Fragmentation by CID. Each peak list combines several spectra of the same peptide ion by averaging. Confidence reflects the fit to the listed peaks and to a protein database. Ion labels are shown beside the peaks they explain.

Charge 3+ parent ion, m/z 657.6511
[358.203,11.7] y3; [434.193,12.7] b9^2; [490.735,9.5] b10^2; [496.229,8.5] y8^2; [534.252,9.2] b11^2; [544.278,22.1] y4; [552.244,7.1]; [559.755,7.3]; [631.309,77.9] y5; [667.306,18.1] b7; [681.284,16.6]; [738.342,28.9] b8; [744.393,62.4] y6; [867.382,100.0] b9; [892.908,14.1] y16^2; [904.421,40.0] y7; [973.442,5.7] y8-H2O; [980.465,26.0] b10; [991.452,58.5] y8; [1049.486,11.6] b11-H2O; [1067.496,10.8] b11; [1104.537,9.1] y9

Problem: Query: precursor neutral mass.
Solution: First m/z − 1.00728, then × 3: 1969.931 Da.

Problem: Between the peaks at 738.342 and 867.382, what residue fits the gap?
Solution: The spacing of 129.040 matches glutamate (E), whose residue mass is 129.043.

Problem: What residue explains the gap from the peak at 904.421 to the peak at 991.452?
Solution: They sit 87.031 apart, and that matches serine (S) (residue mass 87.032).

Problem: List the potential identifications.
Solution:
1) SVGSHAQAEISC[Carbamidomethyl]LSWNPK [very high]

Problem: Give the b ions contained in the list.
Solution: b7, b8, b9, b10 and b11.